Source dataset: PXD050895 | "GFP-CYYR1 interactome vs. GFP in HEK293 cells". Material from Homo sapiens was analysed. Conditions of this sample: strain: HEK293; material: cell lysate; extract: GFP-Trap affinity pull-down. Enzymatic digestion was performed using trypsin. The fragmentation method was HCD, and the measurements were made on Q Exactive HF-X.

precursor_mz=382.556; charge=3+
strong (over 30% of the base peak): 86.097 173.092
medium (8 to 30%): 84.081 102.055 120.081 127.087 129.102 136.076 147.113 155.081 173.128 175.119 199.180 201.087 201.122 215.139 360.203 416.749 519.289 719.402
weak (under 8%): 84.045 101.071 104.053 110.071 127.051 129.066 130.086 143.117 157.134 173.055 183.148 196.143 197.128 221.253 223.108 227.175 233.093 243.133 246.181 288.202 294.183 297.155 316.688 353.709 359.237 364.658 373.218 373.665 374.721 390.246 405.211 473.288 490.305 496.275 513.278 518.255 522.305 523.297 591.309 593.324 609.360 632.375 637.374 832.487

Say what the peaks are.
immonium E-H2O	84.045
immonium K-NH3	84.081
immonium L/I	86.097
immonium E	102.055
y1-H2O	129.102
y1-NH3	130.086
y1	147.113
a2	173.092
internal LS-CO	173.128
internal IL-CO	199.180
b2	201.087
internal LS	201.122
internal EI-CO	215.139
internal IL	227.175
internal EI	243.133
y5(2+)	316.688
y6(2+)	360.203
y3-NH3	373.218
y3	390.246
y7(2+)	416.749
y8(2+)	473.288
b5-H2O	496.275
y4	519.289
b6-H2O	609.360
y5	632.375
y6	719.402
y7	832.487

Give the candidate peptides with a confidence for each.
AEILSLESRK - 99%

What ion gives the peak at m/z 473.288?
m/z 473.288: y8(2+), the last 8 residues (ILSLESRK), charge 2+.